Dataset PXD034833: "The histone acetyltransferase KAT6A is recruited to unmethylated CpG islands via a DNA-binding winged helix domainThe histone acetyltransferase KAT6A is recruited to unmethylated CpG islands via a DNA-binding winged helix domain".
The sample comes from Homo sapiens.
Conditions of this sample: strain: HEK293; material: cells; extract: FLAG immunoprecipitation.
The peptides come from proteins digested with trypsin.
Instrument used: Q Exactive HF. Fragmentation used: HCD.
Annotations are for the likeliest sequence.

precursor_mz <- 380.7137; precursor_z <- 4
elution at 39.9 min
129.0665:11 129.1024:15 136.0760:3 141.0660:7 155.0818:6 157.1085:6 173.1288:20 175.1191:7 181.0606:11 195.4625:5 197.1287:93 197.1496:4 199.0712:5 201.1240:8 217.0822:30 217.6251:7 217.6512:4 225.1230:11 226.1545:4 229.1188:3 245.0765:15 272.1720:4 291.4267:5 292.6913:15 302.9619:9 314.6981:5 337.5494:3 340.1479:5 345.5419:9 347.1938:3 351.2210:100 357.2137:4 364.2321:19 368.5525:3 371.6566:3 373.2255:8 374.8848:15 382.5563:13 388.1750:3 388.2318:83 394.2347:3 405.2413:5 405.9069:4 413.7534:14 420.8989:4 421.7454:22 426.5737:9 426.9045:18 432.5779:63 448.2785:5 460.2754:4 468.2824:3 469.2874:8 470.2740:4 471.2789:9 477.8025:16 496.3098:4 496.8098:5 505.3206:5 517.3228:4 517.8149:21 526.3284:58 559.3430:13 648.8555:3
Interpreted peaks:
ion	m/z
y1 +R	175.12
y2 +P	272.17
y4^2 +RR	292.69
y4^3	195.46
y5^2 +E	357.21
y6^2 +L	413.75
y7^2 +K	477.80
y8^2 +P	526.33
y8^3	351.22
y9^3 +E	394.23
y10^3 +D	432.58
y11^3 +L	470.27
b2 +[Gln->pyro-Glu]-QL	225.12
b3 +D	340.15
y1-H2O	157.11
y6-NH3^2	405.24
y7-NH3^2	469.29
y8-H2O^2	517.32
y8-NH3^2	517.81
a2	197.13
internal LD-CO	201.12
internal DE-CO	217.08
internal PK	226.15
internal LD	229.12
internal DE	245.08
internal EPKL	468.28
Interpretation: [Gln->pyro-Glu]-QLDEPKLERRPR - secure, 99%
Modifications: cyclisation to pyroglutamate on the N-terminus; Chemical formula: C65H110N22O20; Monoisotopic mass: 1518.8267 Da; Mass error: -0.6 ppm; Backbone bonds with an ion: 10 of 11